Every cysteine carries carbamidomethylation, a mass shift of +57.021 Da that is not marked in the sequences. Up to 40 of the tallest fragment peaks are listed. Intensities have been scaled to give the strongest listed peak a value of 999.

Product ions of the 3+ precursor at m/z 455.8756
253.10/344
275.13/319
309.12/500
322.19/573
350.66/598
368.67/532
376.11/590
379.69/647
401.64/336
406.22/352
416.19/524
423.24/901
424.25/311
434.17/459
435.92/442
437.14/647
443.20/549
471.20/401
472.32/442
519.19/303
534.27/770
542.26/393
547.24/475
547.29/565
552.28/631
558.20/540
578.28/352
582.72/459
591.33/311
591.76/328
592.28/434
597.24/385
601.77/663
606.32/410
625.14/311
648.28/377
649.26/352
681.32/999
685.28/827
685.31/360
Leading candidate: FAHDVDEETFR
Reliability: 99%
Close rivals: none close
PTMs: none
Calculated monoisotopic mass: 1364.5997 Da
Intensity explained: 29%
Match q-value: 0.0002
From protein: UDP-3-O-acyl-N-acetylglucosamine deacetylase (lpxC, Q57C85)
Protein positions: 171-181
Stretches of unproven order: F1-D4, V5-D6, F10-R11
Matched peaks: y5+ (681.32); y3+ (423.24); b6+ (685.28); y4-H2O+ (534.27); y4+ (552.28); y2+ (322.19); a4+ (443.20); b4+ (471.20)

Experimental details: Species: Brucella abortus. Recorded for this sample: material: cell lysate; extract: Strep-tag affinity pull-down of MpcA (MagStrep XT beads). Proteins were proteolysed with trypsin. The peptides were measured on timsTOF Pro.